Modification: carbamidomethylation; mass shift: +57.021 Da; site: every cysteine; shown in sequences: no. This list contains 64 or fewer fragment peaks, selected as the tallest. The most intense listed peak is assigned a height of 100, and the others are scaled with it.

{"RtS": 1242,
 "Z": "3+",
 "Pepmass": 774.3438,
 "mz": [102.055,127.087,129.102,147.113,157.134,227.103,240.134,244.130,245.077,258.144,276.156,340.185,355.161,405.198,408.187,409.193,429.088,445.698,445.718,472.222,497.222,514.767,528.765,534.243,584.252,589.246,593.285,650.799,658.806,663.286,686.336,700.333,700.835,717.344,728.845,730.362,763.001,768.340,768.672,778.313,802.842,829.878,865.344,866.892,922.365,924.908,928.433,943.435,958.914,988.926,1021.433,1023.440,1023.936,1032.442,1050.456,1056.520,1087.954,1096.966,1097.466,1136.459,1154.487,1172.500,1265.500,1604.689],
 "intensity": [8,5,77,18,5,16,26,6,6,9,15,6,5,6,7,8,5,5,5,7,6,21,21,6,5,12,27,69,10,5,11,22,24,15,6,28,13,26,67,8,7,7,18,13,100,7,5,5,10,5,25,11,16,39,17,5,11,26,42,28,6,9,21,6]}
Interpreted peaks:
| m/z | ion |
|---|---|
| 102.055 | immonium E |
| 129.102 | y1-H2O |
| 147.113 | y1 |
| 227.103 | int PE |
| 240.134 | b2-H2O |
| 244.130 | int DK |
| 245.077 | int ED |
| 258.144 | b2 |
| 276.156 | y2 |
| 340.185 | int PEI |
| 405.198 | y3 |
| 472.222 | b8++ |
| 528.765 | b9++ |
| 534.243 | y4 |
| 584.252 | int PEIED |
| 589.246 | b5 |
| 593.285 | b10++ |
| 650.799 | b11++ |
| 663.286 | y5 |
| 700.333 | b12++ |
| 700.835 | b12++ 13C |
| 717.344 | b6 |
| 728.845 | b13++ |
| 768.340 | precursor-H2O+++ |
| 768.672 | precursor-NH3+++ |
| 778.313 | y6 |
| 802.842 | y14++ |
| 829.878 | b15++ |
| 865.344 | y7 |
| 866.892 | y15++ |
| 922.365 | y8 |
| 943.435 | b8 |
| 958.914 | b17++ |
| 988.926 | y17++ |
| 1021.433 | y9 |
| 1023.440 | b18++ |
| 1023.936 | y18-NH3++ |
| 1032.442 | y18++ |
| 1056.520 | b9 |
| 1087.954 | b19++ |
| 1096.966 | y19++ |
| 1097.466 | y19++ 13C |
| 1136.459 | y10 |
| 1265.500 | y11 |
| 1604.689 | y14 |
Candidate sequences: {"KESEDKPEIEDVGSDEEEEK": "99%"}
Elemental formula: C94H149N23O45 | Monoisotopic mass: 2320.0078 Da | Share of listed intensity explained: 84% | From protein: Heat shock protein HSP 90-alpha (HSP90AA1, P07900) | Location: 250-269 | Order not shown by the fragments: E4-D5, P7-E8

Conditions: Sampled organism(s): Homo sapiens. Recorded for this sample: clinical group: histologically normal; time: adult; material: adrenal gland; extract: basic reversed-phase peptide fractionation; method: basic reversed-phase fractionation, LTQ Orbitrap Velos; fraction: 09. Fragmentation was carried out by HCD.